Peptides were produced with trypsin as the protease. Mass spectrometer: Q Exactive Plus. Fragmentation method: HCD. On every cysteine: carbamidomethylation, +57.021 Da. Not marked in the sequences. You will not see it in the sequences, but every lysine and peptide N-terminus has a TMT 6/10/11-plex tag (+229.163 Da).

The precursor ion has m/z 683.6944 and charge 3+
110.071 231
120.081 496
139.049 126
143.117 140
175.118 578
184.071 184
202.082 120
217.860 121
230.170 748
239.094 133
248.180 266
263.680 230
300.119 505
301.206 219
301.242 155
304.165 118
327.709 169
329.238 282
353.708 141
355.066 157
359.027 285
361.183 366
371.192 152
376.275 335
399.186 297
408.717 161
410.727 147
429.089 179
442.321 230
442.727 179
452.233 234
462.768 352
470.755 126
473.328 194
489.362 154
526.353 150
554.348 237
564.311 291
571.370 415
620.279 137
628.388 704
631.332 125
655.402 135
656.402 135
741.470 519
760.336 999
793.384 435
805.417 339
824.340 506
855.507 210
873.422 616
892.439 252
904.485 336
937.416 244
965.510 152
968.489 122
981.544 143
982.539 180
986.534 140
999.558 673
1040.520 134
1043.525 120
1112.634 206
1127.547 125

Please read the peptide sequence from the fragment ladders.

Precursor at m/z 683.6944 and 3+, hence neutral mass 2048.061 Da.

We read the y series from the C-terminus, starting from water plus a proton (19.018):
y1 175.118: +156.100 = R
y2 304.165: +129.047 = E
y3 361.183: +57.018 = G
y5 620.279: +259.096 = a gap that fits C(+57.02) + V, or M + Q (order open)
y7 824.340: +204.061 = a gap that fits G + M(+15.99) (order open)
y8 937.416: +113.076 = L/I
From the last y ion up to MH+: 1111.65 = a stretch of undetermined residues

The b-ion series, read from the N-terminus, with a start of 1.007 (one proton):
b1 329.238: +328.231 = V with the terminal +229.16
b2 442.321: +113.083 = L/I
b3 571.370: +129.049 = E
b4 628.388: +57.018 = G
b5 741.470: +113.082 = L/I
b6 855.507: +114.037 = N
b8 999.558: +144.051 = a gap that fits G + S (order open)
b9 1112.634: +113.076 = L/I

These singly charged ions give only part of the sequence: VLEGLN[144.051]LL[204.061][259.096]GER. L = Leu or Ile.

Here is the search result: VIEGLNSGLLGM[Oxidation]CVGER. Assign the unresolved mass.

SG weighs 144.053, for the gap of 144.051.
GM[Oxidation] weighs 204.057, for the gap of 204.061.
C[Carbamidomethyl]V weighs 259.099, for the gap of 259.096.
Its calculated mass is 2048.060 Da, and the precursor gives 2048.061.

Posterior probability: 0.99
What each peak is:
175.118	y1
304.165	y2
361.183	y3
620.279	y5
824.340	y7
937.416	y8
329.238	b1
442.321	b2
571.370	b3
628.388	b4
741.470	b5
855.507	b6
999.558	b8
1112.634	b9
760.336	y7-CH4SO
873.422	y8-CH4SO
1043.525	y10-CH4SO
981.544	b8-H2O
982.539	b8-NH3
301.242	a1
230.170	cleaved tag